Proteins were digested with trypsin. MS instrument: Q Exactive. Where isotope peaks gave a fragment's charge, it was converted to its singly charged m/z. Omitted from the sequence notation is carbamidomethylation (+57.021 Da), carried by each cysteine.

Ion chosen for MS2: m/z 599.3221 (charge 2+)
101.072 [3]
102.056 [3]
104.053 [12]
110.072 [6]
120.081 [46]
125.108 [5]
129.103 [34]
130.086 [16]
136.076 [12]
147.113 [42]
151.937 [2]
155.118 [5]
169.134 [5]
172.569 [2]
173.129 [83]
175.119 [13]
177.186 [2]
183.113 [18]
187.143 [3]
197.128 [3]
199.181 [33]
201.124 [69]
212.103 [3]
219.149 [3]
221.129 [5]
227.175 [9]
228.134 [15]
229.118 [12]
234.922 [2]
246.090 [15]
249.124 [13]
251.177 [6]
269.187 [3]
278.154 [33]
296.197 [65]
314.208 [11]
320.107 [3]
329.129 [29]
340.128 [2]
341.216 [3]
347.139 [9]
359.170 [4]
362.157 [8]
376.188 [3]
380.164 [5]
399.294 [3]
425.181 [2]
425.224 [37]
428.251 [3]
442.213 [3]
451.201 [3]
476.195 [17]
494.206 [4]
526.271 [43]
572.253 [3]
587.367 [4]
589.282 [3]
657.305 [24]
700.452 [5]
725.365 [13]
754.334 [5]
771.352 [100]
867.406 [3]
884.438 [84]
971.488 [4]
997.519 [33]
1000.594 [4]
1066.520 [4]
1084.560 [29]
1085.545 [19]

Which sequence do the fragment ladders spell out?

Charge 2+ and m/z 599.3221 put the neutral mass of the precursor at 1196.630 Da.

The y ions, taken from the C-terminus, build up from water plus a proton (19.018):
y1 147.113: +128.095 = K
y2 278.154: +131.041 = M
y3 425.224: +147.070 = F
y4 526.271: +101.047 = T
y5 657.305: +131.034 = M
y6 771.352: +114.047 = N
y7 884.438: +113.086 = L/I
y8 997.519: +113.081 = L/I
y9 1084.560: +87.041 = S
From the final y ion to the full peptide (MH+): 113.08 = L/I

b series from the N-terminal end, starting value H+ (1.007):
b2 201.124: +200.117 = a gap, perhaps L/I + S, or T + V
b3 314.208: +113.084 = L/I

The matched peptide is LSLLNMTFMK, calculated mass 1196.630 Da. These steps cannot tell L from I.

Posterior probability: 0.99
Interpreted peaks: y(1) = 147.11 | y(2) = 278.15 | y(3) = 425.22 | y(4) = 526.27 | y(5) = 657.31 | y(6) = 771.35 | y(7) = 884.44 | y(8) = 997.52 | y(9) = 1084.56 | b(2) = 201.12 | b(3) = 314.21 | y(1)-H2O = 129.10 | y(1)-NH3 = 130.09 | y(6)-NH3 = 754.33 | y(7)-NH3 = 867.41 | b(2)-H2O = 183.11 | b(3)-H2O = 296.20 | a(2) = 173.13 | int. LL-CO = 199.18 | int. TF-CO = 221.13 | int. LL = 227.18 | int. LN = 228.13 | int. NM = 246.09 | int. TF = 249.12 | int. NMT-H2O = 329.13 | int. LLN = 341.22 | int. NMT = 347.14 | int. MTF = 380.16 | int. SLLN = 428.25 | int. NMTF = 494.21 | imm(M) = 104.05 | imm(F) = 120.08